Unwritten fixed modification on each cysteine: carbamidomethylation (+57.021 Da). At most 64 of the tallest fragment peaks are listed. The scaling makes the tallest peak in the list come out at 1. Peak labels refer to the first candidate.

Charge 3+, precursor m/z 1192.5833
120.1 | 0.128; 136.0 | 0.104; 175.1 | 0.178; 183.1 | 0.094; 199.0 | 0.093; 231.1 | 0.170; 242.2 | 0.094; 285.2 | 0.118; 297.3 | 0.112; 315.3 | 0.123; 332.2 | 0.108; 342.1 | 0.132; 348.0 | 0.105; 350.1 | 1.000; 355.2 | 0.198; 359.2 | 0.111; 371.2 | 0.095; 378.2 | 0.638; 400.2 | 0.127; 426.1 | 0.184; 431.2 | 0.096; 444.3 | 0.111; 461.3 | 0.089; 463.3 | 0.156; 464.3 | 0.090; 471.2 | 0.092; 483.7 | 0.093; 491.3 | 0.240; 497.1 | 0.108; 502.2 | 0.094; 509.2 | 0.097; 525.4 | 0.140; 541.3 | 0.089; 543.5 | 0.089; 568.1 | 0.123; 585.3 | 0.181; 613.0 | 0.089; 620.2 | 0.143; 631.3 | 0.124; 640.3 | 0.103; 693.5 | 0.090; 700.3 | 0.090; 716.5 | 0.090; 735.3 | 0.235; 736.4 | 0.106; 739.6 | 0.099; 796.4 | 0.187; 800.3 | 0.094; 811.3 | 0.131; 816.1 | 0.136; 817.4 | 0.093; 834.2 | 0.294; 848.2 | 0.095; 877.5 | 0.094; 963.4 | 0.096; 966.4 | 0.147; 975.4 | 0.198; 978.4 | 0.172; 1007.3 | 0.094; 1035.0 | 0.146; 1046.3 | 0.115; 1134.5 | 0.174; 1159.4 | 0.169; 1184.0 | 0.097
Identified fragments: y1 = 175.1, y3 = 359.2, y5 = 585.3, y6 = 716.5, y7 = 817.4, y9 = 975.4, y18++ = 978.4, y19++ = 1035.0, y21++ = 1134.5, b2 = 231.1, b3 = 378.2, b4 = 491.3, b5 = 620.2, b6 = 735.3, b7 = 834.2, b8 = 963.4, a3 = 350.1, F immonium = 120.1, b6 13C = 736.4
Best hit: [+26.0157]-M[+15.9949]GFIEDVETIMAQIPEGHQTALFSATMPEAIR
How sure: 0.90
Modified residues: an acetaldehyde adduct on the N-terminus and oxidation on M1
Theoretical neutral mass: 3574.7146 Da
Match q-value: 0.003
Measured neutral mass: 3574.728 Da

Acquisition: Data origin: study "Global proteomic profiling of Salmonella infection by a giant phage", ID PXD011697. Organism(s): Salmonella phage SPN3US. Sample conditions: material: cells; medium: M9CA medium with glucose. enzyme=trypsin. Run on Orbitrap Fusion Lumos. Low-resolution MS/MS; allow 0.5 m/z on fragment masses.